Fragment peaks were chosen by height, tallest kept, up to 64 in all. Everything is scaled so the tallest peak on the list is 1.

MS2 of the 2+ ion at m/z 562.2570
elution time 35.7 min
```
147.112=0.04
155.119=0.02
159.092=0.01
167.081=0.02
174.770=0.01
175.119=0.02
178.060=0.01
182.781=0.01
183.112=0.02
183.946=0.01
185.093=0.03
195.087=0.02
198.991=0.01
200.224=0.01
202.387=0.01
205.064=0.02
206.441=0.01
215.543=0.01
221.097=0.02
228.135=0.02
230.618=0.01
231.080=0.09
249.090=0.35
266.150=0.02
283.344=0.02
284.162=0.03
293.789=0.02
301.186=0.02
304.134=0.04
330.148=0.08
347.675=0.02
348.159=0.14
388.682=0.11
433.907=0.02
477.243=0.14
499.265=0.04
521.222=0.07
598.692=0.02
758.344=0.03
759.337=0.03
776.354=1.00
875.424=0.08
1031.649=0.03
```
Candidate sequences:
  M[+15.9949]TVPSDNTSR (0.90)
PTMs: oxidation on M1
Theoretical neutral mass: 1122.4975 Da
Explained intensity: 77%
Bond coverage: 4 of 9
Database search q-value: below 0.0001
Order not shown by the fragments: M1-T2, P4-D6, N7-S9
Peak labels: 175.119 y1 | 477.243 y4 | 776.354 y7 | 388.682 y7++ | 875.424 y8 | 249.090 b2 | 348.159 b3 | 758.344 y7-H2O | 185.093 b2-CH4SO | 231.080 b2-H2O | 284.162 b3-CH4SO | 330.148 b3-H2O | 221.097 a2

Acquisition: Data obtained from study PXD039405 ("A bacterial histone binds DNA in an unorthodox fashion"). The sample: organism: Bdellovibrio bacteriovorus; material: cells; extract: whole cell extract; method: Q Exactive, HCD, 120 min gradient. Digestion of the proteins employed trypsin. MS/MS fragmentation: HCD.